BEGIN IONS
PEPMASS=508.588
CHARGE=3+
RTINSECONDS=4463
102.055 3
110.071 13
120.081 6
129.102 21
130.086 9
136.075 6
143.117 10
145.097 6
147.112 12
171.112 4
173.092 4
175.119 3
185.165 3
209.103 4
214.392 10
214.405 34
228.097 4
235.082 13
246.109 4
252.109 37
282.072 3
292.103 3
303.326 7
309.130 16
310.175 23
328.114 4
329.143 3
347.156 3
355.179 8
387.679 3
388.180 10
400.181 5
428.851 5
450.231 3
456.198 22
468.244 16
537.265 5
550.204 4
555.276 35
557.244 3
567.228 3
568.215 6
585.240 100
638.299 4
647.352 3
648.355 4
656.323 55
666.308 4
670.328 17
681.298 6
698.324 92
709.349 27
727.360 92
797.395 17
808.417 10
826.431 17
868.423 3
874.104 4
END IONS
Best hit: NHGFEIVATSGTYK
Probability correct: 99%
Also possible: nothing close
Modified residues: none; Intensity explained: 86%; Cleavages seen: 11 of 13; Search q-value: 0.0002; From protein: Carbamoyl phosphate synthase large chain (carB, B9L7I5); Location: 983-996; Precursor neutral mass: 1522.742 Da
Identified fragments:
102.06 immonium E
110.07 immonium H
120.08 immonium F
129.10 y1-H2O
130.09 y1-NH3
136.08 immonium Y
143.12 VA-CO internal
145.10 AT-CO internal
147.11 y1
171.11 VA internal
173.09 AT internal
228.10 TSG-H2O internal
235.08 b2-NH3
246.11 TSG internal
252.11 b2
292.10 b3-NH3
309.13 b3
310.18 y2
347.16 TSGT internal
355.18 y7-H2O++
450.23 y4-H2O
456.20 b4
468.24 y4
537.27 y5-H2O
555.28 y5
557.24 a5
567.23 b5-H2O
568.22 b5-NH3
585.24 b5
656.32 y6
670.33 a6
681.30 b6-NH3
698.32 b6
709.35 y7-H2O
727.36 y7
797.40 b7
808.42 y8-H2O
826.43 y8
868.42 b8

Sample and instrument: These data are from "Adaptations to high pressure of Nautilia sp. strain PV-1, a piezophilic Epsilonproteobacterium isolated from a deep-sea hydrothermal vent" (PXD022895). Species sampled: Nautilia sp. PV-1. The study examines how hydrostatic pressure affects protein expression in a piezophilic, thermophilic, chemolithoautotrophic deep-sea vent bacterium. Cells were grown in a high-pressure continuous culture at high pressure (20 MPa) and low pressure, and in low-pressure batch culture, and compared by label-free spectral-counting proteomics with two biological and two technical replicates. Recorded for this sample: strain: PV-1; material: cells; genome: NZ_CP026530. Cleavage enzyme: trypsin. The mass spectrometer used for acquisition was Q Exactive HF.